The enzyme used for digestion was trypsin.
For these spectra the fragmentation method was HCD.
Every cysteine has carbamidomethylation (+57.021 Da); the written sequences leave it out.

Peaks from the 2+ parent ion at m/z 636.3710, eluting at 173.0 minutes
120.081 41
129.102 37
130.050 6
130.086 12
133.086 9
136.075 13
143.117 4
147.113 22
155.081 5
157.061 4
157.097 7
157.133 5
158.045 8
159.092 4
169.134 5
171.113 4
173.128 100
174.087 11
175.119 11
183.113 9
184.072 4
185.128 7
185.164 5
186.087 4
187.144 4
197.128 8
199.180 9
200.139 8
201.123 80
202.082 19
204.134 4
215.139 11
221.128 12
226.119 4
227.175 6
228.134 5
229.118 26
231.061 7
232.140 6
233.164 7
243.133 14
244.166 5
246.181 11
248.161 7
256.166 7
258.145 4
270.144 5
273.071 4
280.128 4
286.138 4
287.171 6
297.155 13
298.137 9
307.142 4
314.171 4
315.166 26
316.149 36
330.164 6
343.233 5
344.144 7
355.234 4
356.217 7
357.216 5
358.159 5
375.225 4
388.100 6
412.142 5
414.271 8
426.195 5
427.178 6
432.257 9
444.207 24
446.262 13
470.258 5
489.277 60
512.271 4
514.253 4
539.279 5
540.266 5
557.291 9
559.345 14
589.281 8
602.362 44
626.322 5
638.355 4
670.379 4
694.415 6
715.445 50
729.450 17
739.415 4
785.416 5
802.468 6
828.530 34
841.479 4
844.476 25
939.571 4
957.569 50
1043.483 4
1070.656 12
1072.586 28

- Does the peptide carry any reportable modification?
  None to report.

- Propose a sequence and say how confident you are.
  {"NSLEILLGSIGR": "confident, 99%"}

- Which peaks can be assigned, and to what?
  {"a_2": 174.09, "y_1": 175.12, "b_2-H2O": 184.07, "b_2": 202.08, "y_2": 232.14, "int(LGS)": 258.15, "a_3": 287.17, "b_3-H2O": 297.16, "b_3-NH3": 298.14, "b_3": 315.17, "int(SLE)": 330.16, "int(LEI)": 356.22, "b_4-H2O": 426.20, "b_4-NH3": 427.18, "y_4": 432.26, "b_4": 444.21, "y_5": 489.28, "b_5-H2O": 539.28, "b_5-NH3": 540.27, "b_5": 557.29, "y_6": 602.36, "b_6": 670.38, "y_7": 715.45, "y_8": 828.53, "y_9": 957.57, "y_10": 1070.66}

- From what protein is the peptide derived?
  COMM domain-containing protein 3 (COMMD3, Q9UBI1), residues 109 to 120.

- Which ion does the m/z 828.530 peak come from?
  For m/z 828.530, the assignment is y_8: the last 8 residues (ILLGSIGR), charge 1+.